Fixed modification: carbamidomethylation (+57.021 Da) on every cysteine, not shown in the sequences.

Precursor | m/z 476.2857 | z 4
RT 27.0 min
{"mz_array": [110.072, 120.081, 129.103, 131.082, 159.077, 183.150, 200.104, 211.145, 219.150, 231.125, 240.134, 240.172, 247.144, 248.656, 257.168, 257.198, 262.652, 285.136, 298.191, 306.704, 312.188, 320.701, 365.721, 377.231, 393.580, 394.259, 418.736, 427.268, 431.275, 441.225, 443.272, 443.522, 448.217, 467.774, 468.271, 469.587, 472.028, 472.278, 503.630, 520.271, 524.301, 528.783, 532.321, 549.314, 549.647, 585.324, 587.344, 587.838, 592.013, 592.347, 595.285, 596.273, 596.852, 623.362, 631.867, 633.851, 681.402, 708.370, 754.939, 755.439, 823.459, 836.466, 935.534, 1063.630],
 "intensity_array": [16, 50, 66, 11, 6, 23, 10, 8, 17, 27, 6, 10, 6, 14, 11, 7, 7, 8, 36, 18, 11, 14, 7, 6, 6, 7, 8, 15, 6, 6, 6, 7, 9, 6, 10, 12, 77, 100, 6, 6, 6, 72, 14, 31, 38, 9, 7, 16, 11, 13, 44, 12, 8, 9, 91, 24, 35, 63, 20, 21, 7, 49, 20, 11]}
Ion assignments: y4 = 448.217, y5 +F = 595.285, y6 +L = 708.370, y7 +K = 836.466, y7++ = 418.736, y8 +V = 935.534, y8++ = 468.271, y9 +K = 1063.630, y9++ = 532.321, y11++ +AQ = 631.867, y12++ +V = 681.402, y13++ +F = 754.939, y13+++ = 503.630, y14++ +H = 823.459, y14+++ = 549.314, y15+++ +K = 592.013, b2 +KK = 257.198, b2++ = 129.103, b3 +H = 394.259, b5++ +FV = 320.701, y10-H2O++ = 587.344, y10-NH3++ = 587.838, b2-NH3 = 240.172, b3-NH3 = 377.231, b4-NH3 = 524.301, b4-NH3++ = 262.652, b5-NH3++ = 312.188, precursor-NH3++++ = 472.028, int(AS-CO) = 131.082, int(AS) = 159.077, int(AQ) = 200.104, int(FV-CO) = 219.150, int(FV) = 247.144, int(HF) = 285.136, int(VAQK) = 427.268, immonium H = 110.072, immonium F = 120.081, precursor-NH3++++ 13C = 472.278, y14+++ 13C = 549.647, y15+++ 13C = 592.347, y13++ 13C = 755.439
Possible sequences:
- KKHFVAQKVKLFRASD | near certain
Modified residues: none | Calculated monoisotopic mass: 1901.0999 Da | Precursor mass error: +7.2 ppm | Bonds covered: 11 of 15 | Source protein: Phosphatidylinositol 5-phosphate 4-kinase type-2 alpha (PIP4K2A, P48426) | Position in protein: 20-35 | Neutral mass: 1901.114 Da

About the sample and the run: Sampled organism(s): Homo sapiens. Fragmentation type: HCD.